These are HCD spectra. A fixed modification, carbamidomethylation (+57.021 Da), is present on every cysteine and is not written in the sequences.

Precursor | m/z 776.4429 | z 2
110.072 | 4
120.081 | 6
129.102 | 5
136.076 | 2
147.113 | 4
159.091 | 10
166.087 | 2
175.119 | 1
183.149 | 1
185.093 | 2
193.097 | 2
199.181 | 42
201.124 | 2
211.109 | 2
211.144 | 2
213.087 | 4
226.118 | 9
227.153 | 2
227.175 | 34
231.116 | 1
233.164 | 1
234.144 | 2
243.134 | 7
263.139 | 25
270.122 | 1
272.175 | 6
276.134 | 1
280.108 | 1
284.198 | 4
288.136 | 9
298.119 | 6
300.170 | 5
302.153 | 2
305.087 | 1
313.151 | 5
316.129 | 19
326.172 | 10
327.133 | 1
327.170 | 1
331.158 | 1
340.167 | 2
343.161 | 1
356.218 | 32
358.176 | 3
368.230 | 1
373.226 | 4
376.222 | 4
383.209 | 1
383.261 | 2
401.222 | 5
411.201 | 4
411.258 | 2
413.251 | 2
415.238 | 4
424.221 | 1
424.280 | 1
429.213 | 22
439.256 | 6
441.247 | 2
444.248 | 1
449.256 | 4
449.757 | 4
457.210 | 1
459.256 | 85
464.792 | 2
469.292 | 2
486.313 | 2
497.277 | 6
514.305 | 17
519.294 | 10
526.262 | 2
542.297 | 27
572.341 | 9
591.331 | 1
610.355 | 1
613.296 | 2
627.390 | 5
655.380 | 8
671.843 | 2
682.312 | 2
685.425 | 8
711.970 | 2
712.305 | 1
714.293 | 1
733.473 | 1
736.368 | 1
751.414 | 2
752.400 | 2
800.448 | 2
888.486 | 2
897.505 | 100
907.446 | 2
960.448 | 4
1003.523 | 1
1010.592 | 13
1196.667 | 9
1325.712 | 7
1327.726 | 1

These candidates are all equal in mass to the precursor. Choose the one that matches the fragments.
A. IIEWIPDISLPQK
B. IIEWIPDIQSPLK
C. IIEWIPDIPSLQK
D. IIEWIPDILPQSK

It is D, IIEWIPDILPQSK.

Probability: 0.99
Identified fragments: y(1)-H2O at 129.102, y(1) at 147.113, imm W at 159.091, internal IP-CO at 183.149, internal PD-CO at 185.093, a(2) at 199.181, internal IP at 211.144, internal PD at 213.087, internal PQ at 226.118, b(2) at 227.175, y(2) at 234.144, internal IE at 243.134, internal WI-CO at 272.175, internal EW-CO at 288.136, internal EW-H2O at 298.119, internal WI at 300.170, internal PQS at 313.151, internal EW at 316.129, internal IPD at 326.172, b(3) at 356.218, internal IEW-H2O at 411.201, internal IEW at 429.213, internal IPDI at 439.256, y(4)-H2O at 441.247, y(8)++ at 449.256, y(8)++ iso1 at 449.757, y(4) at 459.256, a(4) at 514.305, internal EWIP at 526.262, b(4) at 542.297, y(5) at 572.341, a(5) at 627.390, b(5) at 655.380, y(6) at 685.425, y(7) at 800.448, y(8) at 897.505, y(9) at 1010.592, y(10) at 1196.667, y(11) at 1325.712